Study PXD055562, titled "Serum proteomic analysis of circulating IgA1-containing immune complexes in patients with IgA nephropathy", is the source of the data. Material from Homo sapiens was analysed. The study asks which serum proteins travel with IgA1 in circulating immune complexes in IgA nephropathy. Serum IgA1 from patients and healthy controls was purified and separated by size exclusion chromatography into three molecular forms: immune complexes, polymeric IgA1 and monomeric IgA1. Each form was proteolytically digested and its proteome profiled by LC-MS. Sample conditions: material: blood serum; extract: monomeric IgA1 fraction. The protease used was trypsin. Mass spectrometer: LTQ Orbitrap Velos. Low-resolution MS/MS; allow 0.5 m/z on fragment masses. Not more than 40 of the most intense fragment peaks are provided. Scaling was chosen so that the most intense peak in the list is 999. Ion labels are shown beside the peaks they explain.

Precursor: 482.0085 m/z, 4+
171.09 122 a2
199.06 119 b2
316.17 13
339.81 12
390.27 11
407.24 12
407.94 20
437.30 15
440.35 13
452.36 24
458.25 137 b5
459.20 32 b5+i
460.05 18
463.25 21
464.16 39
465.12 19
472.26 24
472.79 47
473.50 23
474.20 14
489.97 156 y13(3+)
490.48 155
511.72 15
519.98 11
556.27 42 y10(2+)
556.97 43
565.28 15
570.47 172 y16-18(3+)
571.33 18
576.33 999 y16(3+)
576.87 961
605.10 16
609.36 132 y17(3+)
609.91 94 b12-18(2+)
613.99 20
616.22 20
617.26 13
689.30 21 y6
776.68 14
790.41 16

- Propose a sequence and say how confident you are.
  VVGSDLKDAHLTWEVAGK (confidence 0.99)

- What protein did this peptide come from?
  Immunoglobulin delta heavy chain (P0DOX3), residues 321 to 338 (other genes whose proteins hold it: 1).